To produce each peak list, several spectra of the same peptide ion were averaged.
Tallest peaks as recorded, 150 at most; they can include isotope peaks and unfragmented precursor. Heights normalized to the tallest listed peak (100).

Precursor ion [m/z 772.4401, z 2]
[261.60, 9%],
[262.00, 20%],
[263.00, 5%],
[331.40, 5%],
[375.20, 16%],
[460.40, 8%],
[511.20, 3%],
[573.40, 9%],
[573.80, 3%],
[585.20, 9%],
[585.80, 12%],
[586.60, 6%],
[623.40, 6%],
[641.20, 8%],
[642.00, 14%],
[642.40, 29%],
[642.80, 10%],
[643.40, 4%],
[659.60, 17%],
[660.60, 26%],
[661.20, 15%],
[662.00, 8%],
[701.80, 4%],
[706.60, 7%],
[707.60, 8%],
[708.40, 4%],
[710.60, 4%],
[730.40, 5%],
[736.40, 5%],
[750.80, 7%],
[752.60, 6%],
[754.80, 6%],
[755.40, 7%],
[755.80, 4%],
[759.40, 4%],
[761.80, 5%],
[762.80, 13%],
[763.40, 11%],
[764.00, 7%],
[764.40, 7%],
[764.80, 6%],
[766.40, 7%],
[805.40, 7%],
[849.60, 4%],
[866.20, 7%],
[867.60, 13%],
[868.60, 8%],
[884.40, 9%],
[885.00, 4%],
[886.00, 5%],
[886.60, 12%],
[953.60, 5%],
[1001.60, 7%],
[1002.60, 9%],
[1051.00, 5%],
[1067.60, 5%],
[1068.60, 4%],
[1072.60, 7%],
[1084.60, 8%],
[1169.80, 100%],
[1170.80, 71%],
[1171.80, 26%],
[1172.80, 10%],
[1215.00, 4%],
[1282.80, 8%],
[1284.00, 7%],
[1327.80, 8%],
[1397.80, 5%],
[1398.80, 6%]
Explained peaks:
331.40	y3
460.40	y4
573.40	y5
660.60	y6
886.60	y8
1001.60	y9
1072.60	y10
1169.80	y11
585.80	y11++
1282.80	y12
642.00	y12++
262.00	b2
375.20	b3
884.40	b8
1084.60	b10
1397.80	b13
755.40	y7-H2O
641.20	b6-NH3
867.60	b8-NH3
953.60	b9-H2O
1067.60	b10-NH3
763.40	precursor-H2O++
1170.80	y11 M+1
1284.00	y12 M+1
Rank 1: FNLPADLLSLELAK, probability 99%
Modified residues: none
Theoretical neutral mass: 1542.8657 Da
Matched intensity: 54%
Cleavages seen: 10 of 13

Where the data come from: Sample from Danio rerio. Fragmentation = CID. Fragment masses are of low resolution, good to about 0.5 m/z.